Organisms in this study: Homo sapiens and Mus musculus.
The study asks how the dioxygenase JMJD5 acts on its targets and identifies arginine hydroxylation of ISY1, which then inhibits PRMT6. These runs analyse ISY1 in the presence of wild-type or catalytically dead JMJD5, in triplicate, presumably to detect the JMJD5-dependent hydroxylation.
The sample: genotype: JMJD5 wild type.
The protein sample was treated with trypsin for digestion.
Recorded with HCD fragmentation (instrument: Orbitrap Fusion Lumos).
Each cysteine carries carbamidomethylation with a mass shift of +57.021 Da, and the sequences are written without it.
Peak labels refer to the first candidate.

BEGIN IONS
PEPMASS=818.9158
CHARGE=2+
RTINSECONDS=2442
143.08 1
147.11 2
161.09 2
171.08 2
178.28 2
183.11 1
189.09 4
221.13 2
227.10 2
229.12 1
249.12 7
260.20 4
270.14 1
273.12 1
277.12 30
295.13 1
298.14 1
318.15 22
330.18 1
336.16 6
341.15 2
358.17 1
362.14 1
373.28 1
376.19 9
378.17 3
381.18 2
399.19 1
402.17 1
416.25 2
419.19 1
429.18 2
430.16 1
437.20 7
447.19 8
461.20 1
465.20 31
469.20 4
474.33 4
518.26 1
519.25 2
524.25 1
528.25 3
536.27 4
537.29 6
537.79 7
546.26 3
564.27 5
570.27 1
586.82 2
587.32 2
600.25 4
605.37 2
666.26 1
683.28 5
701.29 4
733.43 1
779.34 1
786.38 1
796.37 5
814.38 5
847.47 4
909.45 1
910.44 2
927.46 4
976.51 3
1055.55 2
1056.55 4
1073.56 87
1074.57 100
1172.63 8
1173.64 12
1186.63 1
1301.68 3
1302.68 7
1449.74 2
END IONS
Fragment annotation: [(147.11, "y1"), (260.20, "y2"), (373.28, "y3"), (474.33, "y4"), (605.37, "y5"), (733.43, "y6"), (847.47, "y7"), (976.51, "y8"), (1073.56, "y9"), (537.29, "y9++"), (1172.63, "y10"), (586.82, "y10++"), (1301.68, "y11"), (189.09, "b2"), (336.16, "b3"), (465.20, "b4"), (564.27, "b5"), (1055.55, "y9-H2O"), (1056.55, "y9-NH3"), (171.08, "b2-H2O"), (318.15, "b3-H2O"), (447.19, "b4-H2O"), (546.26, "b5-H2O"), (161.09, "a2"), (437.20, "a4"), (536.27, "a5"), (221.13, "internal TF-CO"), (227.10, "internal PE"), (229.12, "internal EV"), (249.12, "internal TF"), (277.12, "internal FE"), (341.15, "internal PEN"), (358.17, "internal FEV-H2O"), (376.19, "internal FEV"), (378.17, "internal TFE"), (469.20, "internal PENQ"), (600.25, "internal PENQM"), (701.29, "internal PENQMT"), (537.79, "y9++ isotope"), (587.32, "y10++ isotope"), (1074.57, "y9 isotope"), (1173.64, "y10 isotope")]
Putative IDs:
* STFEVPENQMTILK - 99%
Modifications: none
Monoisotopic mass: 1635.8178 Da
Error: -0.5 ppm
From protein: Breast cancer type 2 susceptibility protein (BRCA2, P51587)
Taxon: Homo sapiens